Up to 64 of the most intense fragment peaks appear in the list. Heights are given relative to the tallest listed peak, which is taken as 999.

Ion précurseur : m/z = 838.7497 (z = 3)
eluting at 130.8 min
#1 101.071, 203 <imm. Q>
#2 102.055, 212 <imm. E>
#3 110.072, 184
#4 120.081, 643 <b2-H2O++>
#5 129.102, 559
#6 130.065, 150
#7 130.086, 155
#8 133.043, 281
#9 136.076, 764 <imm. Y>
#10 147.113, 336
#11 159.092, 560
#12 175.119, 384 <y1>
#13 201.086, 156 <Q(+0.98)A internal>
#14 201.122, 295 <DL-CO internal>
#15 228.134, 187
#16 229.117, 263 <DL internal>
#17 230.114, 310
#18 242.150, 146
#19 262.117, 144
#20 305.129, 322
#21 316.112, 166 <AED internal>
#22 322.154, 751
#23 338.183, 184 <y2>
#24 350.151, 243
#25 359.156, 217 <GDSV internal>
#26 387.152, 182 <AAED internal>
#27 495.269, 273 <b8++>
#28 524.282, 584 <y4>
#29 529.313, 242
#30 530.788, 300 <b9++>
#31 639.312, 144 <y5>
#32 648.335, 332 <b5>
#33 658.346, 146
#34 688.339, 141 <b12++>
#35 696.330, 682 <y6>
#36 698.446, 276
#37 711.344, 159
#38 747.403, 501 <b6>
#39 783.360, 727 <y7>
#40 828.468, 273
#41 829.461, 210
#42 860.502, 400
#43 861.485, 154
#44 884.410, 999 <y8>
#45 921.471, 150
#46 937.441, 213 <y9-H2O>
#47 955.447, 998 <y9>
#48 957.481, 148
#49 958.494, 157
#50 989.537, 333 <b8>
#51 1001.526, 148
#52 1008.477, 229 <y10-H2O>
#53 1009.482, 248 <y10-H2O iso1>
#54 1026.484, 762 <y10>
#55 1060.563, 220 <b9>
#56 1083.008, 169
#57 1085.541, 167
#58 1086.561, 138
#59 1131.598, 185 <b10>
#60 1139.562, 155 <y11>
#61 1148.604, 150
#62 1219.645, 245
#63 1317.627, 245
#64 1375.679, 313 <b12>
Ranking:
1. KQEYVVIQ(+0.98)AAEDLAATSGDSVYR (90%)
Chemical formula: C109H172N28O40 | Calculated mass: 2513.2286 Da | Bonds covered: 15 of 22 | Protein's organism: Mus musculus | Observed mass: 2513.227 Da

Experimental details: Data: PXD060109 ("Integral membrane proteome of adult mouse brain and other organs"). Sample: Mus musculus. The sample: genotype: wild type; material: intestine; extract: integral membrane fraction (carbonate-extracted); time: adult. Digestion protease: trypsin.